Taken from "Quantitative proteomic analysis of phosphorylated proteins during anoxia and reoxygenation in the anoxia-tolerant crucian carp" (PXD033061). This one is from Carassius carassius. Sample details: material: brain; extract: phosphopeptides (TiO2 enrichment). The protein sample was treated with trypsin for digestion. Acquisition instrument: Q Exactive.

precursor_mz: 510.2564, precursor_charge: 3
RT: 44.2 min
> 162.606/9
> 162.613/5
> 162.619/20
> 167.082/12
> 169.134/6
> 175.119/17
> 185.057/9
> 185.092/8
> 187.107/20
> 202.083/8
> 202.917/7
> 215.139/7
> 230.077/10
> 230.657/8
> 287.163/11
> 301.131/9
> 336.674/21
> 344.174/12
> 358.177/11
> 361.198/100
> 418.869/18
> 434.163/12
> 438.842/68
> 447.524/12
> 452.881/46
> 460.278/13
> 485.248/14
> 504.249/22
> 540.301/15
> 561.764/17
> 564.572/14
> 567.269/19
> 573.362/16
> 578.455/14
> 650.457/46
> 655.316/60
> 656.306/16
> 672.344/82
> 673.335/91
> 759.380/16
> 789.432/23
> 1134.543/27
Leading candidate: NRVDTSPSPVDWR
How sure: very high, 98%
PTMs: none; Mass error: +2.9 ppm; Backbone bonds with an ion: 6 of 12
Marked peaks: 175.119 y1 +R; 361.198 y2 +W; 672.344 y5 +PVD; 336.674 y5^2; 759.380 y6 +S; 485.248 b4; 673.335 b6 +TS; 344.174 y2-NH3; 655.316 b6-H2O; 656.306 b6-NH3; 504.249 parent-H2O^3; 167.082 SP-H2O internal; 185.092 SP internal